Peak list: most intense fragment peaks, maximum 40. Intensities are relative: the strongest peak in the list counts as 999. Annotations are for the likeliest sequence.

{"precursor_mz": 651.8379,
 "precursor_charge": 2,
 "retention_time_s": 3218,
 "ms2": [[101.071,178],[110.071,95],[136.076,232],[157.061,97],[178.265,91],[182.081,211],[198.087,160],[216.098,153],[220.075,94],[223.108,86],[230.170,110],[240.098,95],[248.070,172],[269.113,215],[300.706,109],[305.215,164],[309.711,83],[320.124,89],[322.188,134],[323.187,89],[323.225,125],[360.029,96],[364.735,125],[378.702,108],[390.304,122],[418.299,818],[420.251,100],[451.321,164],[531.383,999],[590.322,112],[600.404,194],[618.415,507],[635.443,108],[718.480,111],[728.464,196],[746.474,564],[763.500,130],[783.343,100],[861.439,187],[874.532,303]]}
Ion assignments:
182.081 y(1) +Y
269.113 y(2) +S
418.299 b(1) +[TMTpro]-L
531.383 b(2) +L
618.415 b(3) +S
746.474 b(4) +Q
874.532 b(5) +Q
600.404 b(3)-H2O
728.464 b(4)-H2O
390.304 a(1)
718.480 a(4)
198.087 int SQ-H2O
216.098 int SQ
220.075 int C[Carbamidomethyl]S-CO
248.070 int C[Carbamidomethyl]S
101.071 imm(Q)
136.076 imm(Y)
305.215 whole tag
Best match: [TMTpro]-LLSQQC[Carbamidomethyl]SY 99%
Elemental formula: C50[13C]7H92N12[15N]2O18S
Calculated mass: 1301.6610 Da
Mass error: +0.2 ppm
Backbone bonds with an ion: 7 of 7
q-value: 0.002
Source protein: Sarcalumenin (Srl, Q7TQ48)
Organism: Mus musculus
Peptide ends: one end was not made by the enzyme

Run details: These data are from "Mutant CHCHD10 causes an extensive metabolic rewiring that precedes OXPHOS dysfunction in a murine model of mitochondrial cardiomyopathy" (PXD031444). The biological material was derived from Mus musculus. The sample: material: heart. Digestion of the proteins employed trypsin. The peptide ions were fragmented by HCD; the mass spectrometer was Orbitrap Fusion Lumos.